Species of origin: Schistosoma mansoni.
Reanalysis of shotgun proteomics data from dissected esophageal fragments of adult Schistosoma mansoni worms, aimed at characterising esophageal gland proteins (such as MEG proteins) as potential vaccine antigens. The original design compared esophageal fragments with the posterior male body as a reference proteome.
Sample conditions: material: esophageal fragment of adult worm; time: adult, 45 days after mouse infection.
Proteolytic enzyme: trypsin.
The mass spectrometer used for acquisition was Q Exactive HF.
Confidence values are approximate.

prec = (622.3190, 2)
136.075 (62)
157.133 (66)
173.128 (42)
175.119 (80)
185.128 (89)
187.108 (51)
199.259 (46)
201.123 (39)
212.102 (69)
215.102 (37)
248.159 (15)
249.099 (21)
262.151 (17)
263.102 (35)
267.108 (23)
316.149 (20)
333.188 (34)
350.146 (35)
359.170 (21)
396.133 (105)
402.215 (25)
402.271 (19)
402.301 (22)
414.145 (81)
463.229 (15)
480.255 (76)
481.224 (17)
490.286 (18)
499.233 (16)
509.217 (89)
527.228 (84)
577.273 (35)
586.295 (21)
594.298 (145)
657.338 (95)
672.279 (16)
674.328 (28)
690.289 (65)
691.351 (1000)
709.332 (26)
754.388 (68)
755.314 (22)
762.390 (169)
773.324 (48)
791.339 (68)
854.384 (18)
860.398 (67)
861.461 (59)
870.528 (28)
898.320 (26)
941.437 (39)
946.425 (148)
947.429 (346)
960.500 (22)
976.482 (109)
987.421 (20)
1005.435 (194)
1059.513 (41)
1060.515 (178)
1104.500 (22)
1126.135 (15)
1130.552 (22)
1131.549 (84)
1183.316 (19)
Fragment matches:
| m/z | ion |
|---|---|
| 136.075 | immonium Y |
| 157.133 | a2 |
| 175.119 | y1 |
| 185.128 | b2 |
| 586.295 | y4 |
| 657.338 | y5 |
| 946.425 | y8 |
| 1059.513 | y9 |
| 1130.552 | y10 |
Suggested sequence: IAISSDAYTFR [strong, 90%]
PTMs: none | Chemical formula: C56H86N14O18 | Calculated mass: 1242.6245 Da | Precursor error: -0.8 ppm | Backbone bonds with an ion: 6 of 10 | Neutral mass: 1242.623 Da
Probably mixed in: EHM(ox)IYTVDVAPNFASR/3 at m/z 622.63, with y2 262.151, b2 267.108, y3 333.188, b3 414.145, y4 480.255, b4 527.228, y5 594.298, b5 690.289, y6 691.351, y7 762.390, b6 791.339, y8 861.461, y9 976.482, b8 1005.435, b9 1104.500